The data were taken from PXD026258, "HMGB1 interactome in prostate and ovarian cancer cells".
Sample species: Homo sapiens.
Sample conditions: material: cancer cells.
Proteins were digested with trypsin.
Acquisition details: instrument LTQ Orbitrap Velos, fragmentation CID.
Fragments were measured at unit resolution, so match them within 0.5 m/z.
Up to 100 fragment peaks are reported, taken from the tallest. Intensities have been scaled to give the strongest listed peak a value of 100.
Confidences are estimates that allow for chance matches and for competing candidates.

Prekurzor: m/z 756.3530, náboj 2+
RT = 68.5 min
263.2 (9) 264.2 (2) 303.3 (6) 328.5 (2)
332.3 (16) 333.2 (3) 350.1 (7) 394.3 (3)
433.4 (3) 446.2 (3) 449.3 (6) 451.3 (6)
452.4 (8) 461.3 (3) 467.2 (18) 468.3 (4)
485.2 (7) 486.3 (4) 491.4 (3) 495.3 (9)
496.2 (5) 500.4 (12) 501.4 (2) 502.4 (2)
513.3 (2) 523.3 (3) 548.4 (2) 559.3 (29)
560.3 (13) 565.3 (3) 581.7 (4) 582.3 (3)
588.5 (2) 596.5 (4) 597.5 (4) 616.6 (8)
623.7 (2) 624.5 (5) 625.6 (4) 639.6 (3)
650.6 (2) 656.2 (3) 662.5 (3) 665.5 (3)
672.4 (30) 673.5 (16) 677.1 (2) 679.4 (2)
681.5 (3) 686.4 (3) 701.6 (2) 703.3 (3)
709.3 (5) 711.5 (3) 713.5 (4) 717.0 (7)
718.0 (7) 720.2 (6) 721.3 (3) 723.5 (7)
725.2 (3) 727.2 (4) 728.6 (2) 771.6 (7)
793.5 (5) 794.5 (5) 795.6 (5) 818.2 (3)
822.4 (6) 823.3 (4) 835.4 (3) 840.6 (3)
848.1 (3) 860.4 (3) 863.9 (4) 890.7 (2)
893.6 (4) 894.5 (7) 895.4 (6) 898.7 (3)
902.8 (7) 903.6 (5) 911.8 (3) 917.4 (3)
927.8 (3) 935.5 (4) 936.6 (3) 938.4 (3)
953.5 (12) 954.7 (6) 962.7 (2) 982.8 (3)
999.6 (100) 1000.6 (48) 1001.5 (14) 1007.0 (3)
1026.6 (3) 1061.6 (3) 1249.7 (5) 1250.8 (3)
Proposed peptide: FDSYPMVLGAQHF
Assignment confidence: 0.99
Alternative assignments: none found
Chemical formula: C71H98N16O19S
Calculated monoisotopic mass: 1510.6915 Da
Matched intensity: 52%
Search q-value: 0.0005
Protein match: E3 ubiquitin-protein ligase TRIM21 (TRIM21, P19474)
Residues: 325-337
Protein's organism: Homo sapiens
Observed mass: 1510.691 Da
Specificity: one end was not made by the enzyme
Annotation: 999.6 (y9); 1000.6 (y9 iso1); 672.4 (y6); 559.3 (y5); 673.5 (y6 iso1); 332.3 (b3-H2O); 560.3 (y5 iso1); 500.4 (y9(2+)); 953.5 (b8); 495.3 (b4-H2O); 263.2 (b2); 723.5 (b6-H2O); 771.6 (y7); 954.7 (b8 iso1); 303.3 (y2); 822.4 (b7-H2O); 1249.7 (y11); 935.5 (b8-H2O); 582.3 (a5); 936.6 (b8-H2O iso1); 1250.8 (y11 iso1); 513.3 (b4)